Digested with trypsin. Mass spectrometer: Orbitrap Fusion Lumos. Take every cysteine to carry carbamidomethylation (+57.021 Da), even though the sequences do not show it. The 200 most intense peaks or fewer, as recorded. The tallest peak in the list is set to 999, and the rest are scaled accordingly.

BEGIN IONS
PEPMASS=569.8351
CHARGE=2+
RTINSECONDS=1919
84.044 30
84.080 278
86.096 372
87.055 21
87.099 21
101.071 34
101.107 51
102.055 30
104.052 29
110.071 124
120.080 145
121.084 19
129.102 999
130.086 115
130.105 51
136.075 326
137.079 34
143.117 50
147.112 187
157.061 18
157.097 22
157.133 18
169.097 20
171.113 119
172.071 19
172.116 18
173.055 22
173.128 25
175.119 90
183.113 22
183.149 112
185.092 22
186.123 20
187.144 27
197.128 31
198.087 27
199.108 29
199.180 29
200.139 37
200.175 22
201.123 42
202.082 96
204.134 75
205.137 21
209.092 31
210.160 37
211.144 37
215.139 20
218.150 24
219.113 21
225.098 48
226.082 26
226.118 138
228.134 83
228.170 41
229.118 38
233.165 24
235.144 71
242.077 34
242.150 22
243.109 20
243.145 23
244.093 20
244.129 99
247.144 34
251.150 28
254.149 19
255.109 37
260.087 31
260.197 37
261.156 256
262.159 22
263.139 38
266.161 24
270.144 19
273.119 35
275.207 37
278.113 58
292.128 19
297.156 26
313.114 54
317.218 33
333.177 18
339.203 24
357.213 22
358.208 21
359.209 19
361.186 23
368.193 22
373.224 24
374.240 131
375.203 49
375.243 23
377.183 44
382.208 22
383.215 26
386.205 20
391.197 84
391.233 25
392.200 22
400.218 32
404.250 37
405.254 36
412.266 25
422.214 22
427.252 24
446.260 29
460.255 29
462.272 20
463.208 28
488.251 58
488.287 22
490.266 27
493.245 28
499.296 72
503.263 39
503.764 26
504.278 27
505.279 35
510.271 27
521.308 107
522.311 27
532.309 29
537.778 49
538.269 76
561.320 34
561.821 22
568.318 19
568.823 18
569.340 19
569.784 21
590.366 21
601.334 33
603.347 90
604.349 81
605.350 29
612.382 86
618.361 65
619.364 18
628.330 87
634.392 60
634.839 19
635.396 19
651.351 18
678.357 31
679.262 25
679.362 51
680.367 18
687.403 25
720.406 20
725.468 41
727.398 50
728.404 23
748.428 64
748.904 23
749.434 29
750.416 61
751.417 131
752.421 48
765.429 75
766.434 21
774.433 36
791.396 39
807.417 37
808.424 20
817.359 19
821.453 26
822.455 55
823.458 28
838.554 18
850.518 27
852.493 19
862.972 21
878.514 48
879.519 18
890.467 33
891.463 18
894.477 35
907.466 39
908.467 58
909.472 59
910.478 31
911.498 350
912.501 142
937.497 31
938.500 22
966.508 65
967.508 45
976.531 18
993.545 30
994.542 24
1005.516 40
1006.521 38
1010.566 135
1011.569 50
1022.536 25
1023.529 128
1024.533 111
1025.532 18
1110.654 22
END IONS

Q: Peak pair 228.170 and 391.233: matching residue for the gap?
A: Taking the difference yields 163.063, in agreement with tyrosine (Y), residue mass 163.063.

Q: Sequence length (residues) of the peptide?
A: It contains 9 residues.

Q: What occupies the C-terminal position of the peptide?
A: Lysine, i.e. K.

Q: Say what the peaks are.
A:
147.112  y1
261.156  y2
374.240  y3
521.308  y4
634.392  y5
748.428  y6
911.498  y7
1010.566  y8
228.170  b2
391.233  b3
505.279  b4
618.361  b5
765.429  b6
383.215  b6^2+
878.514  b7
129.102  y1-H2O
130.086  y1-NH3
243.145  y2-H2O
244.129  y2-NH3
357.213  y3-NH3
504.278  y4-NH3
894.477  y7-NH3
993.545  y8-NH3
210.160  b2-H2O
211.144  b2-NH3
373.224  b3-H2O
488.251  b4-NH3
601.334  b5-NH3
101.107  a1
200.175  a2
590.366  a5
850.518  a7
561.320  prec-NH3^2+
375.203  NLF internal
377.183  VYN internal
391.197  YNL internal
488.287  NLFL internal
490.266  VYNL internal
538.269  YNLF internal
84.080  imm(K-NH3)
86.096  imm(L/I)
87.055  imm(N)
120.080  imm(F)
136.075  imm(Y)
87.099  imm(L/I) iso1
121.084  imm(F) iso1
130.105  y1-H2O iso1
137.079  imm(Y) iso1
262.159  y2 iso1
375.243  y3 iso1
392.200  YNL internal iso1
522.311  y4 iso1
561.821  prec-NH3^2+ iso1
619.364  b5 iso1
635.396  y5 iso1
749.434  y6 iso1
766.434  b6 iso1
879.519  b7 iso1
912.501  y7 iso1
994.542  y8-NH3 iso1
1011.569  y8 iso1

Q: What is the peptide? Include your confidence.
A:
  KVYNLFLNK [99%]
Likely co-fragmented peptide: LGGSAFAQSLGK, charge 2, m/z 568.31; its peaks: b2 171.113, y2 204.134, b3 228.134, y3 317.218, b5 386.205, y4 404.250, y5 532.309, y6 603.347, y7 750.416, y8 821.453